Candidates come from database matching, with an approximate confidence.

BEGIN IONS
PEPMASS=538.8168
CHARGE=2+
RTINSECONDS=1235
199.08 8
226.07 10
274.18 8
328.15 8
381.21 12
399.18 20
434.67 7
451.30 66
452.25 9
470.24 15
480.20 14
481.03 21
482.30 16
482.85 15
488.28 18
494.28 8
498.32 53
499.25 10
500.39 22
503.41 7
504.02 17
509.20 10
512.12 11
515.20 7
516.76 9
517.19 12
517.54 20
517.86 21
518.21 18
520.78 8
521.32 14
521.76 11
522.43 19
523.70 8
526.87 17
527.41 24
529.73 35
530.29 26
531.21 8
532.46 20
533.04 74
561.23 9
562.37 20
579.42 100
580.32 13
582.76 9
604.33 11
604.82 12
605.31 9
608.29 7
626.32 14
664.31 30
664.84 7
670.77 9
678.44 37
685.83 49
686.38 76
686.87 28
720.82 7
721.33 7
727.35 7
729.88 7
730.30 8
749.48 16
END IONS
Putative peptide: TPEAVQK[TMTpro]
Estimated probability: 99%
Mods: a TMTpro tag on K7
Elemental formula: C41[13C]7H82N10[15N]2O15
Backbone bonds with an ion: 6 of 6
Organism: Homo sapiens
Neutral mass: 1075.619 Da
Annotation: 451.30 y1+; 579.42 y2+; 678.44 y3+; 749.48 y4+; 488.28 y6++; 199.08 b2+; 328.15 b3+; 399.18 b4+; 498.32 b5+; 626.32 b6+; 562.37 y2-NH3+; 381.21 b4-H2O+; 480.20 b5-H2O+; 608.29 b6-H2O+; 529.73 p-H2O++; 452.25 y1+ isotope; 499.25 b5+ isotope; 580.32 y2+ isotope

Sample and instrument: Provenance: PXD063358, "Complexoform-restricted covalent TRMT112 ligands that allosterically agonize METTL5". Sample: Homo sapiens. Experimental condition: strain: Ramos; material: cells; extract: streptavidin enrichment of probe-labelled proteins (protein-directed ABPP); method: TMT multiplex, MS3, Orbitrap; multiplexed conditions: DMSO or competitors FWG-1A, FWG-1B, FWG-2A, FWG-2B (50 µM, 3 h) followed by alkyne probes FWG-3A, FWG-3B, FWG-4A, FWG-4B (10 µM, 1 h); fraction: 03. Digested with trypsin. The technique used to fragment the peptides was CID. MS2 resolution: low (0.5 m/z tolerance).